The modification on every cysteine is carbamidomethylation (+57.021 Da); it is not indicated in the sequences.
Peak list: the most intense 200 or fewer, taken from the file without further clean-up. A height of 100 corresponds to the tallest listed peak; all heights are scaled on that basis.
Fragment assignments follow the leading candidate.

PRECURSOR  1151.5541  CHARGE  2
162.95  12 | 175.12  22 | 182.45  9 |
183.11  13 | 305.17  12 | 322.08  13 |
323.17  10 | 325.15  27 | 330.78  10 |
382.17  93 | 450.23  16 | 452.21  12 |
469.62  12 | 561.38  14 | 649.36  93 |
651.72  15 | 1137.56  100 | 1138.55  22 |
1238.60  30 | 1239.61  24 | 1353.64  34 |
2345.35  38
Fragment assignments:
175.12	y1+
183.11	a2+
325.15	b3+
382.17	b4+
649.36	y5+
1137.56	y9+
1238.60	y10+
1353.64	y11+
What it could be:
* [Gln->pyro-Glu]-QVNGINPDKDTPEFDLVFDR (90%)
Molecular formula: C102H152N26O35
Mass error: +1.0 ppm
Cleavages seen: 7 of 19
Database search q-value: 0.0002

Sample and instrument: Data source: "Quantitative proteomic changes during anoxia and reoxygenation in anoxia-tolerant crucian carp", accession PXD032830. The digestion used trypsin. The measurements were made on Q Exactive.